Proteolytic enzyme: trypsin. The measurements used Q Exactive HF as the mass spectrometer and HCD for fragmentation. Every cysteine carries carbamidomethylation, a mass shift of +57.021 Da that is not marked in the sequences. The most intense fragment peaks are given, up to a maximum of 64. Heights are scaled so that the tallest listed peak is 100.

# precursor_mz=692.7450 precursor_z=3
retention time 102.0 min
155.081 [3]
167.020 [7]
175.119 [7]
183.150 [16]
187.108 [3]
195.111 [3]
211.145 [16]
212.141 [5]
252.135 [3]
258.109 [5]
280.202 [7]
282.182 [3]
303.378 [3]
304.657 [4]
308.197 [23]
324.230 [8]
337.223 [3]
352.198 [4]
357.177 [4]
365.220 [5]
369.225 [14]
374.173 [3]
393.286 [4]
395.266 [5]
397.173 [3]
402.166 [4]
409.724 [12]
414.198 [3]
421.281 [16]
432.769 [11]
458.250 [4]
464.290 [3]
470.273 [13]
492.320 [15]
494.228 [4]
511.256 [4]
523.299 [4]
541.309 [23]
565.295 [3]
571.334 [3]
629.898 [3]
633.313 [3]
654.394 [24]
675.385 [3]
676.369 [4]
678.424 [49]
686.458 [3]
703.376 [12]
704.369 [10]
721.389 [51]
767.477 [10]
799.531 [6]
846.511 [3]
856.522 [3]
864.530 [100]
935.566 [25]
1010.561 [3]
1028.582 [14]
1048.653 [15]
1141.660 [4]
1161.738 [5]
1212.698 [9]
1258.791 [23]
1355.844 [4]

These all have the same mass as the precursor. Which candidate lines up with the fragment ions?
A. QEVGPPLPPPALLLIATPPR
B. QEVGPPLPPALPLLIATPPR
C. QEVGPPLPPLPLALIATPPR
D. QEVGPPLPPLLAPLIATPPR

Final answer: D, QEVGPPLPPLLAPLIATPPR. How many b and y ions does each candidate match? 16 for A, 16 for B, 18 for C and 23 for D.

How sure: very strong, 99%
Fragment ions: 155.081 internal GP, 175.119 y1+, 183.150 internal PL-CO, 195.111 internal PP, 211.145 internal PL, 252.135 internal GPP, 258.109 b2+, 282.182 internal LAP, 308.197 internal PPL, 324.230 internal PLL, 352.198 y3-NH3+, 357.177 b3+, 365.220 internal GPPL, 369.225 y3+, 395.266 internal PLLA, 397.173 b4-NH3+, 414.198 b4+, 421.281 internal LPPL, 432.769 y8++, 470.273 y4+, 492.320 internal PPLLA, 494.228 b5-NH3+, 511.256 b5+, 523.299 y5-H2O+, 541.309 y5+, 629.898 y12++, 654.394 y6+, 678.424 y13++, 703.376 b7-H2O+, 704.369 b7-NH3+, 721.389 b7+, 767.477 y7+, 864.530 y8+, 935.566 y9+, 1010.561 b10-H2O+, 1028.582 b10+, 1048.653 y10+, 1141.660 b11+, 1161.738 y11+, 1212.698 b12+, 1258.791 y12+, 1355.844 y13+